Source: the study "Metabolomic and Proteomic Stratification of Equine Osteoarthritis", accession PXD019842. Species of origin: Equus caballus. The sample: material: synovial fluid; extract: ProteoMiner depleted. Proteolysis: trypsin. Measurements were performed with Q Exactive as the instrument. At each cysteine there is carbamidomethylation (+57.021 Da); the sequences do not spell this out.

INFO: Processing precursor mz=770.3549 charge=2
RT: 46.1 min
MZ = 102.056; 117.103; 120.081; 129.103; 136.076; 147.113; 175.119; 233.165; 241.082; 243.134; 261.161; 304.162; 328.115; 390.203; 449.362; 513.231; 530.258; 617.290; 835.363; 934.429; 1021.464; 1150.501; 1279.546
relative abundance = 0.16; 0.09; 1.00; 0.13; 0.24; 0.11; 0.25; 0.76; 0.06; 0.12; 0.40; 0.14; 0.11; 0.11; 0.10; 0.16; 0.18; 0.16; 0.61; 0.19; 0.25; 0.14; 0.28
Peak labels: imm(E) 102.06 | imm(F) 120.08 | y1+ 175.12 | a2+ 233.17 | internal LE 243.13 | b2+ 261.16 | y2+ 304.16 | b3+ 390.20 | y4-NH3+ 513.23 | y4+ 530.26 | y5+ 617.29 | y7+ 835.36 | y8+ 934.43 | y9+ 1021.46 | y10+ 1150.50 | y11+ 1279.55
Putative IDs:
  FLEESVSMSPEER | 99%
Molecular formula: C65H102N16O25S
Monoisotopic mass: 1538.6923 Da
Mass error: +1.9 ppm
Bonds covered: 9 of 12
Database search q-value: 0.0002
Order not fixed by the main ion series: F1-L2, S7-M8, P10-E11